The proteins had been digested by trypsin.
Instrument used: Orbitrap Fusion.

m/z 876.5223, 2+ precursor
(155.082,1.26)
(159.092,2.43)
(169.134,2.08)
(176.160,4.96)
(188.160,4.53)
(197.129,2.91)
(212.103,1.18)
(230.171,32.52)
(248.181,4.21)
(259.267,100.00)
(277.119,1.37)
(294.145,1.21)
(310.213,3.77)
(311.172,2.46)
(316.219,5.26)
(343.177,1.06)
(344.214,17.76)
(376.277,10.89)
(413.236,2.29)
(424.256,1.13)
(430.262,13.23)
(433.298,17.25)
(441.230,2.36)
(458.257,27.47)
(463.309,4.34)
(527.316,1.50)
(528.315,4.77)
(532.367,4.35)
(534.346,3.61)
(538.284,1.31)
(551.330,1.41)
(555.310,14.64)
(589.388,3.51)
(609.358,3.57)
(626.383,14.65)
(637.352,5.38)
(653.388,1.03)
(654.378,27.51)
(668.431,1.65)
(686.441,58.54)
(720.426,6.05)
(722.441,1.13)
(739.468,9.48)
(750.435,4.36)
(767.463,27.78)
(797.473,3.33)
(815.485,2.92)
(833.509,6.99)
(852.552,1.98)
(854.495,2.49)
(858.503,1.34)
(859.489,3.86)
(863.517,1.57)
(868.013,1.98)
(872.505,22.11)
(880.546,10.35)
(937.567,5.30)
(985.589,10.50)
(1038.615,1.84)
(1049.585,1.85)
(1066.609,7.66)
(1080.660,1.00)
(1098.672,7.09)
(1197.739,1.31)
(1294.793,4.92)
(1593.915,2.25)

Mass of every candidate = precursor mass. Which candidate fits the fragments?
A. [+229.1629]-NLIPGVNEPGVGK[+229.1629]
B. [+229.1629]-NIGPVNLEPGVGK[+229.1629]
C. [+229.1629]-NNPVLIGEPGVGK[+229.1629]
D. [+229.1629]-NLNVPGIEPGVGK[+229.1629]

C; [+229.1629]-NNPVLIGEPGVGK[+229.1629]. b and y ions matched to peaks: 9 for A, 9 for B, 19 for C and 11 for D.

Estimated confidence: secure, 99%
Peak assignments: {"int PG": 155.082, "int PV-CO": 169.134, "int PV": 197.129, "int NP": 212.103, "intact tag": 230.171, "int PVL": 310.213, "int NPV": 311.172, "a1": 316.219, "b1": 344.214, "y1": 376.277, "int NPVL": 424.256, "a2": 430.262, "y2": 433.298, "b2-NH3": 441.230, "b2": 458.257, "a3": 527.316, "y3": 532.367, "b3-NH3": 538.284, "b3": 555.310, "y4": 589.388, "int PVLIGE": 609.358, "a4": 626.383, "b4-NH3": 637.352, "b4": 654.378, "y5": 686.441, "a5": 739.468, "b5-NH3": 750.435, "b5": 767.463, "y6-H2O": 797.473, "y6": 815.485, "a6": 852.552, "y7-H2O": 854.495, "b6-NH3": 863.517, "parent-NH3^2+": 868.013, "y7": 872.505, "b6": 880.546, "b7": 937.567, "y8": 985.589, "a8": 1038.615, "b8-NH3": 1049.585, "b8": 1066.609, "y9-H2O": 1080.660, "y9": 1098.672, "y10": 1197.739, "y11": 1294.793}